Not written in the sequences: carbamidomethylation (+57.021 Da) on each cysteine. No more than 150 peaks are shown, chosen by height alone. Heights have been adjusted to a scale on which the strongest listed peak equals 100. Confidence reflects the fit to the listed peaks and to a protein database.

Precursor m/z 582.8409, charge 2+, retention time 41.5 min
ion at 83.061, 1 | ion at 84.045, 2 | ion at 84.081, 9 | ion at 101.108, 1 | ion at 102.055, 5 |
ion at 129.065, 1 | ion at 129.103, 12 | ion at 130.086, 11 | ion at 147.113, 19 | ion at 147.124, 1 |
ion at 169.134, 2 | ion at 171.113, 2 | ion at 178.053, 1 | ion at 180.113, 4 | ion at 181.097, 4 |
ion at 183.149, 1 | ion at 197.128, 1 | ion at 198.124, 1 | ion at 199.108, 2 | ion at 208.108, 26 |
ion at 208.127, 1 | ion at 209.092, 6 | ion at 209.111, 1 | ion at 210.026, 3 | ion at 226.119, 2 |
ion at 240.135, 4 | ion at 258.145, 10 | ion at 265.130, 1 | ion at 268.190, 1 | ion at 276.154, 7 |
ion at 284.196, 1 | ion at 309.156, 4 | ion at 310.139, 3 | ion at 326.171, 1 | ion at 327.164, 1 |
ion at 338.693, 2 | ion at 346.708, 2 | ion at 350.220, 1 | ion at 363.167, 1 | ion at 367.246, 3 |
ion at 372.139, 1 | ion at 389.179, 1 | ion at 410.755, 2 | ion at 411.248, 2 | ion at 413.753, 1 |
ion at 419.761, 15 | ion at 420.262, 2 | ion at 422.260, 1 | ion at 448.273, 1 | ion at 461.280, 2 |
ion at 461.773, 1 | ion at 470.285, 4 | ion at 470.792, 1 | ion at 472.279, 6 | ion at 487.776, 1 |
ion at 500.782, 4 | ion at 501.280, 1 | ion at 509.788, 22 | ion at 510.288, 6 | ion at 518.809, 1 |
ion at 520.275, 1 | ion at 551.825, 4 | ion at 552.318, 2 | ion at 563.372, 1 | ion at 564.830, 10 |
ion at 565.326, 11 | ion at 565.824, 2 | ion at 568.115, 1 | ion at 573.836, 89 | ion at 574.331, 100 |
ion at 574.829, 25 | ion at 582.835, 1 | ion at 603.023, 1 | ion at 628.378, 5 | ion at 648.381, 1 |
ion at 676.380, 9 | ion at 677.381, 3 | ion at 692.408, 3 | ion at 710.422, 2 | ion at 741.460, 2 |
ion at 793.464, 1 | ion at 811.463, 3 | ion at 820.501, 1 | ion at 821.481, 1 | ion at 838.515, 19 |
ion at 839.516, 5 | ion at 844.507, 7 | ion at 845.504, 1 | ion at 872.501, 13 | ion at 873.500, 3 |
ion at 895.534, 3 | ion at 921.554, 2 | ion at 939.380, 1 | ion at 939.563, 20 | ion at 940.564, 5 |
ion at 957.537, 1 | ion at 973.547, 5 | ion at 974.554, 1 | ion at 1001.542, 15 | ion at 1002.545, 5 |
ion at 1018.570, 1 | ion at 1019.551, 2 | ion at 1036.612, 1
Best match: QPTPLRPVEK (very high, 99%)
Modified residues: none | Elemental formula: C52H89N15O15 | Precursor error: +0.8 ppm | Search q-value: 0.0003
Identified fragments: precursor-17^2+ 574.331 | precursor-18^2+ 573.836 | b2-18 208.108 | precursor-17^2+ M+1 574.829 | b9^2+ 509.788 | y8 939.563 | y7 838.515 | y1 147.113 | b9-17 1001.542 | y7^2+ 419.761 | b8-17 872.501 | y1-18 129.103 | y1-17 130.086 | y2-18 258.145 | imm(K-17) 84.081 | b6-17 676.380 | y2 276.154 | b2-17 209.092 | y4 472.279 | b9^2+ M+1 510.288 | y8 M+1 940.564 | b9-17 M+1 1002.545 | imm(E) 102.055 | y7 M+1 839.516 | y5 628.378 | b9-18^2+ 500.782 | y8^2+ 470.285 | internal PT-18 181.097 | b3-18 309.156 | internal PLRPVE 692.408 | b8-17 M+1 873.500 | internal PLR 367.246 | b3-17 310.139 | b6-17 M+1 677.381 | y7^2+ M+1 420.262 | y7-17^2+ 411.248 | y6 741.460 | b6-17^2+ 338.693 | imm(E-18) 84.045 | y8-18^2+ 461.280 | b2 226.119 | internal PT 199.108 | y8-18 921.554 | internal PT-28 171.113 | internal PV-28 169.134 | y7-18^2+ 410.755 | b9 1018.570 | internal PVE 326.171 | y7-17 821.481 | b2-18 M+1 209.111 | y8^2+ M+1 470.792 | y9^2+ 518.809 | b9-18^2+ M+1 501.280 | internal PV 197.128 | y8-17^2+ 461.773 | y7-18 820.501 | imm(K) 101.108 | b5-17 520.275 | y9 1036.612 | b3 327.164 | a2 198.124

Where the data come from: The analysed material came from Arabidopsis thaliana. The study asks which proteins associate with the BPM substrate adaptors of CUL3-based E3 ubiquitin ligases that regulate the jasmonate transcription factors MYC2, MYC3 and MYC4. GFP-BPM6 complexes were immunoprecipitated from transgenic Arabidopsis seedlings with anti-GFP beads, with anti-HA beads as negative controls, in biological duplicates each split into three affinity purification replicates. Conditions of this sample: material: seedlings; genotype: 35S:GFP-BPM6 overexpression; extract: co-immunoprecipitation. Digestion protease: trypsin. Measured on Q Exactive.